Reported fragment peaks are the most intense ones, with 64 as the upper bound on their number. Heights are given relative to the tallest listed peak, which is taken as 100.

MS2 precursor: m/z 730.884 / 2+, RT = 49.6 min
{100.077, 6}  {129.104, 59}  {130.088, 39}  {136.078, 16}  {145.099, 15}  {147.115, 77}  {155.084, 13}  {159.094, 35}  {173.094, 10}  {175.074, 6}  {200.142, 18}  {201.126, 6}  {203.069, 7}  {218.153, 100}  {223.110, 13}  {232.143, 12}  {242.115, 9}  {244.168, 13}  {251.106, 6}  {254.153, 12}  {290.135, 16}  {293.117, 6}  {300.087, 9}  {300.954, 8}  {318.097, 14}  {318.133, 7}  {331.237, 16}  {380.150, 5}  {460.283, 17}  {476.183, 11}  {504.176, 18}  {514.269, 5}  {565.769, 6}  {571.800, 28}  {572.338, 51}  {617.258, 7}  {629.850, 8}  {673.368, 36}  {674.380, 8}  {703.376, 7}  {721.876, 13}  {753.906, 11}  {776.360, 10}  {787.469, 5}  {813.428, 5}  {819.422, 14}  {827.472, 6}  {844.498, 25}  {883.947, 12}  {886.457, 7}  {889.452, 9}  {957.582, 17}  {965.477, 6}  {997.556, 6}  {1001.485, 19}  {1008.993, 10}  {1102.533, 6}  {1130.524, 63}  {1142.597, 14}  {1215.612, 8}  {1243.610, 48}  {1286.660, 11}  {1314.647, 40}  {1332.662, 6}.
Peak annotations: 129.104 [y1-H2O]; 130.088 [y1-NH3]; 147.115 [y1]; 159.094 [W immonium]; 175.074 [a2]; 200.142 [y2-H2O]; 201.126 [y2-NH3]; 203.069 [b2]; 218.153 [y2]; 300.087 [b3-H2O]; 318.097 [b3]; 331.237 [y3]; 460.283 [y4]; 476.183 [a4]; 504.176 [b4]; 514.269 [int LRDE]; 565.769 [b9^2]; 572.338 [y9^2]; 617.258 [b5]; 629.850 [y10^2]; 673.368 [y11^2]; 721.876 [prec-H2O^2]; 827.472 [y7-NH3]; 844.498 [y7]; 886.457 [b7]; 957.582 [y8]; 1001.485 [b8]; 1102.533 [a9]; 1130.524 [b9]; 1215.612 [a10]; 1243.610 [b10]; 1286.660 [a11]; 1314.647 [b11]
Ranking:
1. DSDWILRDEIAK 99%
Modifications: none | Elemental formula: C64H101N17O22 | Residues the ladder does not order: L6-R7

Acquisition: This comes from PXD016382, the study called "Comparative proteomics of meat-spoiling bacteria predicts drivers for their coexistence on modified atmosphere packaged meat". The sample: material: bacterial cells; medium: meat simulation medium; time: exponential growth phase. The digest was prepared with trypsin. Instrument and fragmentation method: Q Exactive HF-X, HCD.